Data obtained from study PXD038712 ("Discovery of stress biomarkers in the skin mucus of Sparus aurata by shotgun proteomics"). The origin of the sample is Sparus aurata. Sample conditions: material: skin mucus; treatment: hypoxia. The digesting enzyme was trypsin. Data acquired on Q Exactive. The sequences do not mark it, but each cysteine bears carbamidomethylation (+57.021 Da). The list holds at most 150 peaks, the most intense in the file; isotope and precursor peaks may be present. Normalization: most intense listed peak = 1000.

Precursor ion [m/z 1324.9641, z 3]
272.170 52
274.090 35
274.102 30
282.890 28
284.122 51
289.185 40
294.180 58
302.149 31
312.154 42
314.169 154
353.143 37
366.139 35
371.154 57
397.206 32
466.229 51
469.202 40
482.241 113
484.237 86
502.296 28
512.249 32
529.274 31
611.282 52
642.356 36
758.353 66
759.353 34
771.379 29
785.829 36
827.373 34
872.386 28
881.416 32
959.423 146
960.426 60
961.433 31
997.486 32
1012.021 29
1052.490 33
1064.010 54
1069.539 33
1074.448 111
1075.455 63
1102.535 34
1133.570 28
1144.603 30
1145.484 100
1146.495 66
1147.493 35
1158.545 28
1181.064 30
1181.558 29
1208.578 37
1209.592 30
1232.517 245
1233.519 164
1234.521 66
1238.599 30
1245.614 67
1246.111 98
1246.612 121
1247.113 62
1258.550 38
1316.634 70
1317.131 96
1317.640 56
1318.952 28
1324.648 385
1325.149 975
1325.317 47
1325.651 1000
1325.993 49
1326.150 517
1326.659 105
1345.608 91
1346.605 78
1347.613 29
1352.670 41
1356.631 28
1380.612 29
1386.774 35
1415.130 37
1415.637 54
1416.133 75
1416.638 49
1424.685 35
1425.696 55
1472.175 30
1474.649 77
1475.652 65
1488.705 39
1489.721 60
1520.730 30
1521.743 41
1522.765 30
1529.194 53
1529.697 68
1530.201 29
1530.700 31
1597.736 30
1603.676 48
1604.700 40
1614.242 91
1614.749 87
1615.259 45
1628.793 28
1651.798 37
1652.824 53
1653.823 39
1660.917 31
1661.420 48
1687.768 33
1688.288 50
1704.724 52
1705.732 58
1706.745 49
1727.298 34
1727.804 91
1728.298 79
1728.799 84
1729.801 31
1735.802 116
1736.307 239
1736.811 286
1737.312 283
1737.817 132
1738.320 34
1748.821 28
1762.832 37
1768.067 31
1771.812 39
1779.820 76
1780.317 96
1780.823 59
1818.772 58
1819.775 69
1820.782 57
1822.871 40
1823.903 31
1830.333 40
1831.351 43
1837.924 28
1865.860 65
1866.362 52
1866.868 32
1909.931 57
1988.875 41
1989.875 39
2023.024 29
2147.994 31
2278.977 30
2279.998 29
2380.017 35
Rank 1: IEATSPFGLN[Deamidated]IALEHTGMTGINTEEISADSNFEGMFK (0.95)
Error: +6.5 ppm | Intensity explained: 36% | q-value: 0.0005 | Order not shown by the fragments: I1-E2, S5-P6, G8-L9, N10-I11, A12-E14, H15-T19, G20-I21, G34-M35, F36-K37
Peak labels: {"1232.517": "y11+", "1233.519": "y11+ isotope", "314.169": "b3+", "959.423": "y8+", "482.241": "y4+", "1074.448": "y9+", "1145.484": "y10+", "1780.317": "y33++ isotope", "1614.242": "y30++", "1345.608": "y12+", "1727.804": "y32-H2O++ isotope", "1614.749": "y30++ isotope", "484.237": "b5-H2O+", "1728.799": "y32-H2O++ 3rd isotope", "1728.298": "y32-H2O++ 2nd isotope", "1346.605": "y12+ isotope", "1474.649": "y13+", "1779.820": "y33++", "1416.133": "y26++ 2nd isotope", "1819.775": "y16+ isotope", "1529.697": "y28++ isotope", "1146.495": "y10+ isotope", "758.353": "y6+", "1234.521": "y11+ 2nd isotope", "1865.860": "y35++", "1475.652": "y13+ isotope", "1075.455": "y9+ isotope", "960.426": "y8+ isotope", "1780.823": "y33++ 2nd isotope", "1818.772": "y16+", "1705.732": "y15+ isotope", "294.180": "y2+", "1820.782": "y16+ 2nd isotope", "1415.637": "y26++ isotope", "1529.194": "y28++", "611.282": "y5+", "1866.362": "y35++ isotope", "1704.724": "y15+", "1706.745": "y15+ 2nd isotope", "1416.638": "y26++ 3rd isotope", "1603.676": "y14+", "1615.259": "y30++ 2nd isotope", "1988.875": "y18+", "1830.333": "y34++", "1989.875": "y18+ isotope", "1258.550": "y23++", "1415.130": "y26++", "1147.493": "y10+ 2nd isotope", "759.353": "y6+ isotope", "1727.298": "y32-H2O++", "1687.768": "y31++", "397.206": "b4-H2O+", "1866.868": "y35++ 2nd isotope", "961.433": "y8+ 2nd isotope", "302.149": "internal PFG", "1530.700": "y28++ 3rd isotope", "274.102": "internal SAD", "1347.613": "y12+ 2nd isotope", "1530.201": "y28++ 2nd isotope", "872.386": "y7+", "1318.952": "parent-H2O+++"}